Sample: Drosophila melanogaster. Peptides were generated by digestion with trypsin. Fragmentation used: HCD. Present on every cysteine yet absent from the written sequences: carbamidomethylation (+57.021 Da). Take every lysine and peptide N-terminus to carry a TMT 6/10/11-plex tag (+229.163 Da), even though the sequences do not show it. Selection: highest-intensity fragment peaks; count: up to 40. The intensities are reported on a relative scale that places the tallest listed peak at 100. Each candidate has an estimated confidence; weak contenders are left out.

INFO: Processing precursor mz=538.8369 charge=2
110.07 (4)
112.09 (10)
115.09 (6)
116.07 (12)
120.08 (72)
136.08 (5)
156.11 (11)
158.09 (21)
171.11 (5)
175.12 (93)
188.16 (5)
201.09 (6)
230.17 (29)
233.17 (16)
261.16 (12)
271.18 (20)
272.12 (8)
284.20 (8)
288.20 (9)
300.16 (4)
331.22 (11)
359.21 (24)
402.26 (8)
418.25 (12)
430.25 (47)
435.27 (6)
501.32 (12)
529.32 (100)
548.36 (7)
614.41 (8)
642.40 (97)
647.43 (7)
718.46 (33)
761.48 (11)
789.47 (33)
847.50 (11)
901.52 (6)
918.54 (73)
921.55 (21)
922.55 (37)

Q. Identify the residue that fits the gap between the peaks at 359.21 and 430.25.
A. Difference 71.04, in line with alanine (A) (residue mass 71.04).

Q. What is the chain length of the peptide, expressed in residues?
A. Peptide length = 7 residues.

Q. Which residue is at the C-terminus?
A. Arginine (R)

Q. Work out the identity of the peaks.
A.
y_1 +R: 175.12
y_2 +L: 288.20
y_3 +F: 435.27
y_4 +L: 548.36
y_5 +V: 647.43
y_6 +A: 718.46
b_1 +E: 359.21
b_2 +A: 430.25
b_3 +V: 529.32
b_4 +L: 642.40
b_5 +F: 789.47
y_1-NH3: 158.09
y_2-NH3: 271.18
y_3-NH3: 418.25
a_1: 331.22
a_2: 402.26
a_3: 501.32
a_4: 614.41
a_5: 761.48
int AV: 171.11
int LF-CO: 233.17
int LF: 261.16
int AVL: 284.20
imm R-NH3: 112.09
imm F: 120.08
whole tag: 230.17

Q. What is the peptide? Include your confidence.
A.
* EAVLFLR (confidence 99%)

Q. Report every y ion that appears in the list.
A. y1, y2, y3, y4, y5 and y6.

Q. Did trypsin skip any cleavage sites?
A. Missed cleavages: none.

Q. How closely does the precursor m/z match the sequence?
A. The theoretical m/z is 538.8369, which gives an error of 0.0 ppm.

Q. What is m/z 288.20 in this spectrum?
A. Peak at m/z 288.20, assigned y_2: the last 2 residues (LR), charge 1+.